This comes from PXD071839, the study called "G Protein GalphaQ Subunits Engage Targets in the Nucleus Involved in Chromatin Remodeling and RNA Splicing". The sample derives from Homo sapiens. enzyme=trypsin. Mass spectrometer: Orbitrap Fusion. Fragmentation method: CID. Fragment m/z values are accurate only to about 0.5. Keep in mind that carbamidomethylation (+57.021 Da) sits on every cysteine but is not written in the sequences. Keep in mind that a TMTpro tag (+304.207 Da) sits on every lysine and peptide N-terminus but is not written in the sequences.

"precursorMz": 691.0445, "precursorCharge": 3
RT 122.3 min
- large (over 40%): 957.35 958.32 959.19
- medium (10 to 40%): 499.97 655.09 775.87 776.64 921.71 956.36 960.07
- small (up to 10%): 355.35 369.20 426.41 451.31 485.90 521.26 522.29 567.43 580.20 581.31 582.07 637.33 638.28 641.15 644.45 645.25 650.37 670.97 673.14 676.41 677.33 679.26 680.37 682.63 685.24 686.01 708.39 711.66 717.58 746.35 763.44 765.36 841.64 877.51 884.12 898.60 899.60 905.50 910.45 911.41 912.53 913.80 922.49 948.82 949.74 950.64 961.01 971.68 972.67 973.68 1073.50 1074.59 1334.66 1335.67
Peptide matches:
- KNFYFLEMNTR (confidence 99%)
PTMs: only the fixed ones
Molecular formula: C83[13C]14H149N19[15N]4O24S
Precursor mass error: -4.9 ppm
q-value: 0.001
Species: Homo sapiens
Precursor neutral mass: 2070.112 Da
Order not shown by the fragments: T10-R11
Assigned peaks:
m/z 426.41: b2^2+
m/z 499.97: b3^2+
m/z 521.26: y4
m/z 522.29: y4 isotope
m/z 581.31: b4^2+
m/z 650.37: y5
m/z 655.09: b5^2+
m/z 685.24: parent-H2O^3+
m/z 711.66: b6^2+
m/z 763.44: y6
m/z 775.87: b7^2+
m/z 841.64: b8^2+
m/z 898.60: b9^2+
m/z 910.45: y7
m/z 1073.50: y8
m/z 1074.59: y8 isotope
m/z 1334.66: y10
m/z 1335.67: y10 isotope